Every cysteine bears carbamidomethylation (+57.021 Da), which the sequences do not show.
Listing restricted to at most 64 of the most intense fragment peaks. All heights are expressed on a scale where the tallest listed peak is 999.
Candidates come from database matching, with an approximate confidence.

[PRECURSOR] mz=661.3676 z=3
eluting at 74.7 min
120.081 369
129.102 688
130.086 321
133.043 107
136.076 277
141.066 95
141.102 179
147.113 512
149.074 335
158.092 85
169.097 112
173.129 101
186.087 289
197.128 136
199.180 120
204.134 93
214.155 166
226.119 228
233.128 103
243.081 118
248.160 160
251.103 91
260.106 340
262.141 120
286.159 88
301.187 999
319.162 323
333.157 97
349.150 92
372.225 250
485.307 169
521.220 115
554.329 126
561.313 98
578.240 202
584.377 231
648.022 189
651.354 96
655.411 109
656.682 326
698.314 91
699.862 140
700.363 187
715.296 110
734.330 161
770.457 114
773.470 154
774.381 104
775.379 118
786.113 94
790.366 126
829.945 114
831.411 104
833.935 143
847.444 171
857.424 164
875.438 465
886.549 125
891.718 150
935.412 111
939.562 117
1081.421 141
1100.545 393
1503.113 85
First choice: ANFPRSTTPAGLNAVLAPGK
Est. probability: 0.99
Modifications: none | Elemental formula: C88H144N26O26 | Theoretical neutral mass: 1981.0745 Da | Precursor mass error: +3.3 ppm | Intensity explained: 53% | Cleavages seen: 12 of 19 | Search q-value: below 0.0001 | Precursor neutral mass: 1981.081 Da | Order not fixed by the main ion series: A1-N2, P4-T8, P9-A10, L12-N13
Ions assigned:
120.081: immonium F
129.102: y1-H2O
130.086: y1-NH3
141.102: int PA-CO
147.113: y1
158.092: a2
169.097: int PA
186.087: b2
204.134: y2
226.119: int PAG
301.187: y3
333.157: b3
372.225: y4
485.307: y5
554.329: y12^2+
584.377: y6
655.411: y7
699.862: b14^2+
700.363: b14^2+ iso1
847.444: a8
857.424: b8-H2O
875.438: b8
939.562: y10
1100.545: b11

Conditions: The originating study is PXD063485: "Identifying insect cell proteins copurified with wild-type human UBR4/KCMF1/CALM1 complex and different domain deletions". The material is from Trichoplusia ni. Sample conditions: strain: High Five cells; material: purified recombinant human UBR4/KCMF1/CALM1 complex with copurified insect proteins; extract: HisTrap affinity and size-exclusion purification. The sample was digested using trypsin. Instrument: Orbitrap Exploris 480, HCD.